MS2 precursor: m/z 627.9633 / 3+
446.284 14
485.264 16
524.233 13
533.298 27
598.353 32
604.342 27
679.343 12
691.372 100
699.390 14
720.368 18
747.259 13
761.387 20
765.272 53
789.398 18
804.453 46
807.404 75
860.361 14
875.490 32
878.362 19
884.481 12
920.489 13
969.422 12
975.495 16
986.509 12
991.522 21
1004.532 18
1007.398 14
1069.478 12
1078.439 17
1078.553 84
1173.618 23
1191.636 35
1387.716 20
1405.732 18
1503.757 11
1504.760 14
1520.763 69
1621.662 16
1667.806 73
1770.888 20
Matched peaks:
ion	m/z
y5+	533.30
y6+ +A	604.34
y7+ +S	691.37
y8+ +L	804.45
y9+ +A	875.49
y10+ +E	1004.53
b7+	765.27
b8+ +L	878.36
b9+ +E	1007.40
b10+ +A	1078.44
y10-H2O+	986.51
b7-H2O+	747.26
b8-H2O+	860.36
Peptide matches:
1. DTM(+15.99)SDQALEALSASLGTR | probable
Precursor error: -5.6 ppm
Bonds covered: 7 of 17
Taxon: Homo sapiens
Neutral mass: 1880.868 Da

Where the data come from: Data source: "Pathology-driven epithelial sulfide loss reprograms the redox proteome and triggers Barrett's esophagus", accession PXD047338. The sample analysed here came from Homo sapiens. Conditions of this sample: material: esophageal biopsy. The protein sample was treated with trypsin for digestion. Instrument of acquisition: timsTOF Pro 2.